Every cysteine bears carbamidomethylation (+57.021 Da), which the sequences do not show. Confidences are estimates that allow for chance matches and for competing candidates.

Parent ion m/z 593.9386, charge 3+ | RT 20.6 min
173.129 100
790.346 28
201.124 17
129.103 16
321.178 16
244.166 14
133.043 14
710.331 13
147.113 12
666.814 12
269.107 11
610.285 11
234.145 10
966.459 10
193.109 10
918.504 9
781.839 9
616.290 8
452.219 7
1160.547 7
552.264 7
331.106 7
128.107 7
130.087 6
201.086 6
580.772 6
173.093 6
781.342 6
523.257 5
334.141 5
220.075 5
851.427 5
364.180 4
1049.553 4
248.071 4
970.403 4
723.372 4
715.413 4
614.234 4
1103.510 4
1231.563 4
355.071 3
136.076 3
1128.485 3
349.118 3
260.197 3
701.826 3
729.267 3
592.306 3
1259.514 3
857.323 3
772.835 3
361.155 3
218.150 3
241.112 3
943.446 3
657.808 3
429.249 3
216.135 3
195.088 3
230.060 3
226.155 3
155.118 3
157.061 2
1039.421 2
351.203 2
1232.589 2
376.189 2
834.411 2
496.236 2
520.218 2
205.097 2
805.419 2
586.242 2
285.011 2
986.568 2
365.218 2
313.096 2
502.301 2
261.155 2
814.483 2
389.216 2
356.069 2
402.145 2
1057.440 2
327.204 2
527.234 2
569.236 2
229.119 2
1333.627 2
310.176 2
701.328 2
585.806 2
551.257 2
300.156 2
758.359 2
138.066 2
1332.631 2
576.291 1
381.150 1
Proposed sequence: TVCSTAGHDQLSAMSSK
Chance of being right: 0.99
Lower-ranked matches: nothing close
Mods: only the fixed ones; Formula: C70H118N22O28S2; Calculated mass: 1778.7927 Da; Share of listed intensity explained: 68%; Bond coverage: 15 of 16; Residues the ladder does not order: T1-V2
Fragment assignments:
173.129: a2
790.346: y15^2
201.124: b2
129.103: y1-18
321.178: y3
133.043: imm. C(cam)
710.331: y14^2
147.113: y1
666.814: y13^2
610.285: y6
234.145: y2
966.459: y9
781.839: y15-17^2
616.290: y12^2
452.219: y4
1160.547: y11
552.264: y10^2
331.106: internal CST-18
130.087: y1-17
580.772: y11^2
173.093: internal TA
781.342: y15-18^2
523.257: y5
220.075: internal CS-28
851.427: y8
248.071: internal CS
723.372: y7
1103.510: y10
1231.563: y12
349.118: internal CST
361.155: b3
657.808: y13-18^2
216.135: y2-18
195.088: internal GH
230.060: internal CS-18
1039.421: b10-18
834.411: y8-17
520.218: b10-18^2
1057.440: b10
527.234: y15^3
1333.627: y13+i
701.328: y14-18^2
1332.631: y13
381.150: internal HDQ
Apparently also in the isolation window: HMLNVYGQPK/2 at m/z 593.81, with y2 244.166, b2 269.107, y4 429.249, b4 496.236, y5 592.306, y7 805.419, y8 918.504, b8 943.446, y9 1049.553

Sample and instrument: The runs appear to be proteomic (1 µg total) injections of what may be sand samples, possibly extracted with acetic acid. They fall into two groups (e1 and e2) with three runs each. Proteolysis: trypsin. The method of fragmentation was HCD.